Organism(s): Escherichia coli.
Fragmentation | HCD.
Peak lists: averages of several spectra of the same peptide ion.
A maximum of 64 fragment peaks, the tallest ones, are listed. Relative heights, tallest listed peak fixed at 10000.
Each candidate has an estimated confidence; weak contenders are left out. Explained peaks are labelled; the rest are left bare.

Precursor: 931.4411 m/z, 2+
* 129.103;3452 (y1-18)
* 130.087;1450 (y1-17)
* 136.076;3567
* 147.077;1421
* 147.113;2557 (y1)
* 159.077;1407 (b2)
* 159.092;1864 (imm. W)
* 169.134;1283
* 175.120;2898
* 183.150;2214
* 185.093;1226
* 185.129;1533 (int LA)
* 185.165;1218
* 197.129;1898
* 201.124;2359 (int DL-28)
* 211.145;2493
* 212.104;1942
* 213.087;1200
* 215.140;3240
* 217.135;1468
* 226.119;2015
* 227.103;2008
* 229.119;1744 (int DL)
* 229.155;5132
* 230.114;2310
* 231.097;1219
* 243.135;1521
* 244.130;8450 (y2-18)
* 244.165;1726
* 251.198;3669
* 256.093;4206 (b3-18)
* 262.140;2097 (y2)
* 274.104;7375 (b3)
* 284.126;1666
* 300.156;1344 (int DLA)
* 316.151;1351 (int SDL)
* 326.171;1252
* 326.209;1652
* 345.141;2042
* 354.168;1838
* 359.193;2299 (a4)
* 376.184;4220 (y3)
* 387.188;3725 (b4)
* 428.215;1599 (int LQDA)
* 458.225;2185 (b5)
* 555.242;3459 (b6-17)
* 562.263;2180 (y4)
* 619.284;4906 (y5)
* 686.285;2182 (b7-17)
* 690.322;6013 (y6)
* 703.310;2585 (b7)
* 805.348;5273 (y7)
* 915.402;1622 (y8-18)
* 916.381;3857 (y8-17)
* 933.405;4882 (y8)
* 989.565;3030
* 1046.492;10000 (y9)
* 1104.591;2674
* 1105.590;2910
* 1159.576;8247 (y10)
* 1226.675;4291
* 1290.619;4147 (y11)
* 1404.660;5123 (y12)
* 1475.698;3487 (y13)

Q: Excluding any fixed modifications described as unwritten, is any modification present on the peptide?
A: No, none to report.

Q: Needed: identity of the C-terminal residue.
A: Lysine, symbol K.

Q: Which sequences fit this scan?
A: ASDLANMLLQDAGWNDK
Estimated confidence: confident, 99%
Also possible: -

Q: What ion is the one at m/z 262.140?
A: You are looking at y2 at m/z 262.140, which corresponds to the last 2 residues (DK), charge 1+.